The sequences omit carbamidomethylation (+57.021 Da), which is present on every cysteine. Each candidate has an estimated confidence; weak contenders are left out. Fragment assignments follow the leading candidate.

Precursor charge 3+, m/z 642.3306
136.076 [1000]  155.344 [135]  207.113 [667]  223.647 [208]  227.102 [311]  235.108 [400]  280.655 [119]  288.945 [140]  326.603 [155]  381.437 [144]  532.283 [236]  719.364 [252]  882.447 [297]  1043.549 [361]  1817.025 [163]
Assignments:
136.08  Imm-Y
207.11  a2
227.10  int PE
235.11  b2
532.28  y4
1043.55  y9
Leading candidate: SFIKENYPEATLNDRK [highly likely]
Bond coverage: 3 of 15; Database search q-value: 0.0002; Observed mass: 1923.970 Da; Residues the ladder does not order: S1-F2, I3-Y7, P8-L12, N13-K16

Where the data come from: Taxonomy: Nitrososphaera viennensis EN76. Recorded for this sample: strain: EN76; material: cells; treatment: copper limitation (TETA chelator); time: 13 days; extract: TRIzol protein extract. Protease used: trypsin. Spectra from Q Exactive Plus. Multiply charged fragments may be listed at their singly charged m/z, since the data were charge-deconvoluted.